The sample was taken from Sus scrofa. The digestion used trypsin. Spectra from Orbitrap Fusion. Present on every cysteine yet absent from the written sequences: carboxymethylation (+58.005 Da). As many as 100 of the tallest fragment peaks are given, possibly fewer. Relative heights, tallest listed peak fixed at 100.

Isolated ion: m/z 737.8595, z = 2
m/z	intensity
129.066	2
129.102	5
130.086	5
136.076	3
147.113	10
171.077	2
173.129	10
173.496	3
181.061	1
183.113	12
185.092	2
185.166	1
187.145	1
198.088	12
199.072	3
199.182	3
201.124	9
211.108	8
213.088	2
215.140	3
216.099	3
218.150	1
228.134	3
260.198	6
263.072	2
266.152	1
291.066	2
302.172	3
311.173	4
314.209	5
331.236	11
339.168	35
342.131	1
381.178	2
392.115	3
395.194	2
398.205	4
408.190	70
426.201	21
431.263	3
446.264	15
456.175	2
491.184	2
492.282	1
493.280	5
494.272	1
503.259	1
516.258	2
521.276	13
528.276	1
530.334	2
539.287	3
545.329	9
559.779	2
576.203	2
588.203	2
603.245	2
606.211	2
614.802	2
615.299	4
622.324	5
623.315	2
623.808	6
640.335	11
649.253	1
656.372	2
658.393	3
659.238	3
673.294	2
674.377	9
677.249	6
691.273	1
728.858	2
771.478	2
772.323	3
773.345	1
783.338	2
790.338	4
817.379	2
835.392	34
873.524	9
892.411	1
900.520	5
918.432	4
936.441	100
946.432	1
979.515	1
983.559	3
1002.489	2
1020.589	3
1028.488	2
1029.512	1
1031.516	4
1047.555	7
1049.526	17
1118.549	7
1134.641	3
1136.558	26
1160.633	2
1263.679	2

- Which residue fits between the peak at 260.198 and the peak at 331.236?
  The distance between the peaks is 71.038, which fits the residue mass of alanine (A), 71.037.

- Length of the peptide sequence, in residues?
  It contains 13 residues.

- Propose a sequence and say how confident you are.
  1) [Gln->pyro-Glu]-QVQSLTCEVDALK, 99%

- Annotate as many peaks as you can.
  y8 = 936.441 | b4-18 = 408.190 | b3 = 339.168 | y7 = 835.392 | y10 = 1136.558 | b4 = 426.201 | y9 = 1049.526 | y4 = 446.264 | b5-18 = 521.276 | a2 = 183.113 | internal QS-18 = 198.088 | b6 = 640.335 | y3 = 331.236 | y1 = 147.113 | y5 = 545.329 | y6 = 674.377 | b2 = 211.108 | y10-18 = 1118.549 | y11-18^2 = 623.808 | y2 = 260.198 | y1-17 = 130.086 | y3-17 = 314.209 | y1-18 = 129.102 | b6-18 = 622.324 | a4 = 398.205 | y8-18 = 918.432 | a3 = 311.173 | y9-18 = 1031.516 | b5 = 539.287 | internal VQ = 228.134 | internal LT = 215.140 | internal QS = 216.099 | internal SLT = 302.172 | internal TCE = 392.115 | b7-18 = 783.338 | internal TCEV = 491.184 | internal CE = 291.066 | y10-18^2 = 559.779 | internal TC = 263.072 | y9-18^2 = 516.258 | y6-18 = 656.372 | y7-18 = 817.379 | prec-18^2 = 728.858 | internal LT-28 = 187.145
Further peaks fit a co-eluting peptide: TVLIM[Oxidation]ELINNVAK/2 at m/z 737.42, with b2 = 201.124 | y2 = 218.150 | y4 = 431.263 | y6 = 658.393 | y7 = 771.478 | y8 = 900.520 | y9 = 1047.555